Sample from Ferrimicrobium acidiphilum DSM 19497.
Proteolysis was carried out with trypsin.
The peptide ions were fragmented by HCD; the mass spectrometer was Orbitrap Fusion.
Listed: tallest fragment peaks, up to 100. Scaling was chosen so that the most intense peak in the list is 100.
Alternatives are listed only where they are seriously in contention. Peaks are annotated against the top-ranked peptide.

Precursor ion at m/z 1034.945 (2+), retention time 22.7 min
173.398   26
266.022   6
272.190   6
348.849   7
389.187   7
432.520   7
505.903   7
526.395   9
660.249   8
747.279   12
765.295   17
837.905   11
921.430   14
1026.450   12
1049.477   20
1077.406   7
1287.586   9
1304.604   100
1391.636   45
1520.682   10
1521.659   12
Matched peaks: b4 at 389.187; b6-H2O at 660.249; b7-H2O at 747.279; b7 at 765.295; y9 at 921.430; precursor-NH3++ at 1026.450; y11 at 1049.477; y14-NH3 at 1287.586; y14 at 1304.604; y15 at 1391.636; y16 at 1520.682
Rank 1: GVMTC[Carbamidomethyl]ESPGTGATNC[Carbamidomethyl]GAGVSR
Match probability: 90%
Mods: carbamidomethylation on C5 and carbamidomethylation on C15 | Molecular formula: C79H133N27O32S3 | Calculated mass: 2067.8772 Da | Explained intensity: 72% | Bond coverage: 6 of 20 | Neutral mass: 2067.875 Da | Cleavage: one end was not made by the enzyme | Stretches of unproven order: G1-T4, P8-T10, G11-A12, T13-R21